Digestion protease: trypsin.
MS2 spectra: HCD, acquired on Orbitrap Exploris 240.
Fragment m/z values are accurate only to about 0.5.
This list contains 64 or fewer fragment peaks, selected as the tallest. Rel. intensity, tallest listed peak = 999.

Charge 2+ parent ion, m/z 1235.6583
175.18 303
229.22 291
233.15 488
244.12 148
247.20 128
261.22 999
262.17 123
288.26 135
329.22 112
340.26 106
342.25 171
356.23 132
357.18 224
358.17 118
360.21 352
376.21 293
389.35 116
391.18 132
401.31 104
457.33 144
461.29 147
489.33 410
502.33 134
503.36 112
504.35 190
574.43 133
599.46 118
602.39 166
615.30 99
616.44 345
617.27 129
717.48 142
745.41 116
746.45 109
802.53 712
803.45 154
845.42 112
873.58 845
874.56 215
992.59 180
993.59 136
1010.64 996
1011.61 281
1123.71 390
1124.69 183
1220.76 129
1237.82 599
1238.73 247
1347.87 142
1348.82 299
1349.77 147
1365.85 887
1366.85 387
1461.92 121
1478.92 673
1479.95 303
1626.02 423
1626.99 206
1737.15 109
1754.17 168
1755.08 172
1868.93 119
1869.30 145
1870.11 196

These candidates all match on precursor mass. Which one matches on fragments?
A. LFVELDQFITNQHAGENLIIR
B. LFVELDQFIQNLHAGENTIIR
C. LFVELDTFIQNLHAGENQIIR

B, i.e. LFVELDQFIQNLHAGENTIIR. Matches among the b and y ions: 15 for A, 24 for B and 10 for C.

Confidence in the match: confident, 99%
Ion assignments: y1 at 175.18 | a2 at 233.15 | b2 at 261.22 | y2 at 288.26 | b3-H2O at 342.25 | b3 at 360.21 | y3 at 401.31 | a4 at 461.29 | b4 at 489.33 | y4 at 502.33 | a5 at 574.43 | y5-NH3 at 599.46 | b5 at 602.39 | y5 at 616.44 | y5 isotope at 617.27 | b6 at 717.48 | y6 at 745.41 | y7 at 802.53 | y7 isotope at 803.45 | b7 at 845.42 | y8 at 873.58 | y8 isotope at 874.56 | b8 at 992.59 | y9 at 1010.64 | y9 isotope at 1011.61 | y10 at 1123.71 | y10 isotope at 1124.69 | y11-NH3 at 1220.76 | y11 at 1237.82 | y11 isotope at 1238.73 | b11 at 1347.87 | y12-NH3 at 1348.82 | y12-NH3 isotope at 1349.77 | y12 at 1365.85 | y12 isotope at 1366.85 | y13-NH3 at 1461.92 | y13 at 1478.92 | y13 isotope at 1479.95 | y14 at 1626.02 | y14 isotope at 1626.99 | y15 at 1754.17 | y15 isotope at 1755.08 | y16 at 1868.93